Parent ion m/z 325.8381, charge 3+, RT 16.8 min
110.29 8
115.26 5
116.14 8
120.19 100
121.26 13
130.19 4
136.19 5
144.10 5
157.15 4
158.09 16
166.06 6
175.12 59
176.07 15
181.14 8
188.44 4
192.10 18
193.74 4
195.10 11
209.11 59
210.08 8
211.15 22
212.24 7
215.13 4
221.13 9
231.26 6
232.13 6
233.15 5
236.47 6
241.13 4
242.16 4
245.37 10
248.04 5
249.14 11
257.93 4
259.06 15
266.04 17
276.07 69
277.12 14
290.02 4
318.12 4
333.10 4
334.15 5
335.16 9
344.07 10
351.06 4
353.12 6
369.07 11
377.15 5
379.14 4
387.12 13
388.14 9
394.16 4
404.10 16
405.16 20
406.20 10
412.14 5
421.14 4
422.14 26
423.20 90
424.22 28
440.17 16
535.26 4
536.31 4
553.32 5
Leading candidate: AHGSSLFTR
Estimated confidence: secure, 99%
Alternative assignments: n/a
Calculated mass: 974.4934 Da
Mass error: -0.9 ppm
Explained intensity: 60%
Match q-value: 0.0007
Protein match: Polyribonucleotide nucleotidyltransferase (pnp, A9W8P8)
Measured neutral mass: 974.492 Da
Stretches of unproven order: A1-H2
Explained peaks: 175.12 is y1, 276.07 is y2, 423.20 is y3, 536.31 is y4, 209.11 is b2, 266.04 is b3, 353.12 is b4, 440.17 is b5, 553.32 is b6, 158.09 is y1-NH3, 405.16 is y3-H2O, 335.16 is b4-H2O, 422.14 is b5-H2O, 535.26 is b6-H2O, 181.14 is a2, 120.19 is imm. F, 424.22 is y3 isotope

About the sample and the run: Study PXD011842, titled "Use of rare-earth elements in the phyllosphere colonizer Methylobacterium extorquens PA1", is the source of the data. The material is from Methylorubrum extorquens PA1. The sample: strain: PA1; material: bacterial cells; setting: in planta (Arabidopsis thaliana phyllosphere). For digestion, trypsin was used. Instrument: Orbitrap Fusion; fragmentation: HCD. Expect fragment mass errors of up to 0.5 m/z.